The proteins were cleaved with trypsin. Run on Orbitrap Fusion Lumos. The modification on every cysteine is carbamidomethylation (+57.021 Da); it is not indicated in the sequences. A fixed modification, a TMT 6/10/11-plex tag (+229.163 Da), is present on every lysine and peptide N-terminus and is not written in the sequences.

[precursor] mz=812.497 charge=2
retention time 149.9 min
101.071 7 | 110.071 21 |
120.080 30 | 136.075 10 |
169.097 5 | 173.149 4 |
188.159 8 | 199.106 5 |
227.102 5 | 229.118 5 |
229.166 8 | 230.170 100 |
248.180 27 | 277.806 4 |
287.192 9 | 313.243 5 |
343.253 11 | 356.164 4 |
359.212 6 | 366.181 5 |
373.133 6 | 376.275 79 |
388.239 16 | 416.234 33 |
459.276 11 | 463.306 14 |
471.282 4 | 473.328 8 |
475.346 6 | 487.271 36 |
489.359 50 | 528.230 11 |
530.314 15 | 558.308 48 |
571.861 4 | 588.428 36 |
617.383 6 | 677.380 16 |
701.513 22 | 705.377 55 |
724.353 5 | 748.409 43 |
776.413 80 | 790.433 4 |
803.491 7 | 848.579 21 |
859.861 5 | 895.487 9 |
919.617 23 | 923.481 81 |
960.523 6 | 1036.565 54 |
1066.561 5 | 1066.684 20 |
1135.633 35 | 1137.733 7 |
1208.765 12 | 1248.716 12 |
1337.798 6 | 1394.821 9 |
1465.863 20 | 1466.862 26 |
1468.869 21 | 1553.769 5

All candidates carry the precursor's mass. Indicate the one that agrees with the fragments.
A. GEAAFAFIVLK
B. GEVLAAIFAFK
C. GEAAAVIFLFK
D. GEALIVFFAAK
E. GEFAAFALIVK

Option A.

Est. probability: 99%
Peak identities: 120.08 immonium F; 230.17 tag ion; 287.19 b1; 366.18 internal FAF; 376.28 y1; 388.24 a2; 416.23 b2; 459.28 a3; 487.27 b3; 489.36 y2; 530.31 a4; 558.31 b4; 588.43 y3; 677.38 a5; 701.51 y4; 705.38 b5; 776.41 b6; 803.49 precursor-H2O(2+); 848.58 y5; 895.49 a7; 919.62 y6; 923.48 b7; 1036.57 b8; 1066.68 y7; 1135.63 b9; 1208.77 y9; 1248.72 b10; 1337.80 y10